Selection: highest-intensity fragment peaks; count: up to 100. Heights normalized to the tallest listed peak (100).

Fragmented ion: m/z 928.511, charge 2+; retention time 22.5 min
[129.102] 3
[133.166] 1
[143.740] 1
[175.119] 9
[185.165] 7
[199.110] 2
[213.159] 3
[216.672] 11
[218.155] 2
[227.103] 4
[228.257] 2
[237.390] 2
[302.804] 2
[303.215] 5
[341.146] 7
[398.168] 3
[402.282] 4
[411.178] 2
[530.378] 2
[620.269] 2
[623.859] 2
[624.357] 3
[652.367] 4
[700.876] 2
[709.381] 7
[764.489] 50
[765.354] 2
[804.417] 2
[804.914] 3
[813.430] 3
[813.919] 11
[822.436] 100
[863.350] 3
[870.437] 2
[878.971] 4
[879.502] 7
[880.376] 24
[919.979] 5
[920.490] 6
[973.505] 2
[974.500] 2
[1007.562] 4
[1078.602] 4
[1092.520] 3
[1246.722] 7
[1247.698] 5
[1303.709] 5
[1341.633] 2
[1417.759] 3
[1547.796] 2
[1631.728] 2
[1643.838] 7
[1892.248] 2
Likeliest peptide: VIPENGPAAQDPHKVKR - confident
Modified residues: none
Chemical formula: C81H134N26O24
Theoretical neutral mass: 1855.0064 Da
Matched intensity: 76%
Cleavages seen: 13 of 16
Source protein: 2-oxoglutarate dehydrogenase complex component E1 (Ogdh, Q60597)
Protein positions: 884-900
Species: Mus musculus
Neutral mass: 1855.007 Da
Residues the ladder does not order: P3-E4, P7-A8, P12-H13
Peaks accounted for: 822.436 y15++, 764.489 y6, 813.919 y15-NH3++, 175.119 y1, 879.502 y7, 709.381 y13++, 1246.722 y11, 341.146 PEN internal, 1643.838 y15, 185.165 a2, 1303.709 y12, 919.979 prec-NH3++, 303.215 y2, 402.282 y3, 1078.602 y9, 1007.562 y8, 878.971 y16++, 227.103 PE internal, 652.367 y12++, 1417.759 y13, 213.159 b2, 1092.520 b11, 398.168 PENG internal, 624.357 y11++ M+1, 813.430 y15-H2O++, 700.876 y13-NH3++, 530.378 y4, 623.859 y11++

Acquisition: Taxonomy: Mus musculus. Proteins were cut into peptides with trypsin. Data were collected with HCD fragmentation on Q Exactive HF-X.